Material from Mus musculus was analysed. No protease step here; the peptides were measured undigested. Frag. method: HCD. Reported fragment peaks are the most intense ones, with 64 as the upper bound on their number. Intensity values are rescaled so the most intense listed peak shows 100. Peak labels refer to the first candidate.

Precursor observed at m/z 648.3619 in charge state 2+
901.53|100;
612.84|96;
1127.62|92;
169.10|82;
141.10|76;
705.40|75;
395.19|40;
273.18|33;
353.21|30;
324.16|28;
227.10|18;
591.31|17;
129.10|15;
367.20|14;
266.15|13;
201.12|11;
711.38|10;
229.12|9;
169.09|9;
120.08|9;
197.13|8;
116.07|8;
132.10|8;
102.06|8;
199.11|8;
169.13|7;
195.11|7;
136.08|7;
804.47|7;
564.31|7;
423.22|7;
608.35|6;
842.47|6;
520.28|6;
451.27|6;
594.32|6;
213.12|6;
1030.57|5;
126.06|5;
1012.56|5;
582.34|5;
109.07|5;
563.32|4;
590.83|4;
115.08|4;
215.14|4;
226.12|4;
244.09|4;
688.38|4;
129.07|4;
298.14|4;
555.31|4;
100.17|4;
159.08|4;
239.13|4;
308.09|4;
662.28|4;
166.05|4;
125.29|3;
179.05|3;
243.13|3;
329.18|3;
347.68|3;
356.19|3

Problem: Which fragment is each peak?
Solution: y1 116.07, y6 608.35, y7 705.40, y7^2 353.21, y8 804.47, y9 901.53, y9^2 451.27, y10 1030.57, y11 1127.62, y11^2 564.31, y12^2 612.84, b2 169.10, b3 266.15, b4 395.19, b6 591.31, b11^2 555.31, b12^2 590.83, y10-18 1012.56, a2 141.10, a4 367.20, a6 563.32, int PV-28 169.13, int PP 195.11, int PV 197.13, int PE-28 199.11, int PE 227.10, int PPE 324.16, int PEPV 423.22, int PPEPV 520.28, immonium E 102.06

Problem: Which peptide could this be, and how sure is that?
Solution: APPEPVPPPRAAP, probability 99%

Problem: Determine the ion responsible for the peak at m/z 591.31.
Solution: The peak at m/z 591.31 is assigned to b6, which represents the first 6 residues (APPEPV), charge 1+.